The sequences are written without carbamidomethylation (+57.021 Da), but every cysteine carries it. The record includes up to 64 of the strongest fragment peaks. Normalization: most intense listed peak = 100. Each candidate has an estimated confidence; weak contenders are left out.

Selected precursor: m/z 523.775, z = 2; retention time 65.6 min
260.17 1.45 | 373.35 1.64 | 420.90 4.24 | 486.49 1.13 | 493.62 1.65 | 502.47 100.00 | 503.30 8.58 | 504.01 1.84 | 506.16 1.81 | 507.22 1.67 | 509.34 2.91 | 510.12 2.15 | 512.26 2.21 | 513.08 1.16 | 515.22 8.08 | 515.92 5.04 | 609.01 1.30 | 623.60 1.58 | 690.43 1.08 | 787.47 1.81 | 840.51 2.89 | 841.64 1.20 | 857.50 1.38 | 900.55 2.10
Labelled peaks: 420.90 is y7(2+) | 840.51 is y7 | 900.55 is b7 | 787.47 is b6 | 373.35 is y3 | 841.64 is y7+i
Top hit: (carb)-YGCHLILK
Confidence in the match: 40%
Neutral mass: 1045.535 Da

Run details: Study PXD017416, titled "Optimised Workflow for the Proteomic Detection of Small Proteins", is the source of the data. Biological source: Bacillus subtilis subsp. subtilis str. 168. It compares small protein enrichment on small-pore solid phase material, alternative proteases to trypsin (Lys-C, Arg-C, chymotrypsin) and a proteogenomic search database, and applies the protocol to cells grown under 14 conditions. Sample details: strain: 168 trp+; material: cells; extract: Lys-C digest; method: LTQ Orbitrap Elite, CID. The protein sample was treated with trypsin for digestion. Peptide fragmentation: CID. Low-resolution MS/MS; allow 0.5 m/z on fragment masses.